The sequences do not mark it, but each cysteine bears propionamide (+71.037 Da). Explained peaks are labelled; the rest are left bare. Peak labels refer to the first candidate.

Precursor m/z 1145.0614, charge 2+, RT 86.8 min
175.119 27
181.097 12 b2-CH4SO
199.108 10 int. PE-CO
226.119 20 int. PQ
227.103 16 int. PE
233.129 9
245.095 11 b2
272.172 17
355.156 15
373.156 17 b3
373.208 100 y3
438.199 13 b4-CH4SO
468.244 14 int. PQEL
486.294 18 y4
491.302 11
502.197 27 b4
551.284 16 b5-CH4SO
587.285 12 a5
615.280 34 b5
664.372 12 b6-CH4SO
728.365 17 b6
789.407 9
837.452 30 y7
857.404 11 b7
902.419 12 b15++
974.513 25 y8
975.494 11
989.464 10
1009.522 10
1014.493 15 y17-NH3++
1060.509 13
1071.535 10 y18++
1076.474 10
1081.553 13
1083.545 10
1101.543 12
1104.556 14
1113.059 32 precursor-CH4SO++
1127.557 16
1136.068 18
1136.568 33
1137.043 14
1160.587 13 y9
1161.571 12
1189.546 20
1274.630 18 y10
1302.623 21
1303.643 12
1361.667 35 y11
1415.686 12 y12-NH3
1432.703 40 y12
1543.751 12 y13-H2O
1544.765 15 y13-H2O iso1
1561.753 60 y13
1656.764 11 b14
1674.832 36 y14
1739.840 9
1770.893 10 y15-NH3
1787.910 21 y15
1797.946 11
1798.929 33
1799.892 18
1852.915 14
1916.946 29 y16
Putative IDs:
  M(+15.99)PQELIEASNWHGFFLPEK	almost certain
Modifications: oxidation on M1 | Chemical formula: C106H153N25O30S | Precursor mass error: +6.4 ppm | Bond coverage: 15 of 18 | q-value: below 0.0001 | Species: Homo sapiens | Neutral mass: 2288.108 Da

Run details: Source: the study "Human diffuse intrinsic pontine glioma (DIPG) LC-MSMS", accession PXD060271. The biological source of the sample is Homo sapiens. Digestion enzyme: trypsin. Instrument: Q Exactive HF, HCD.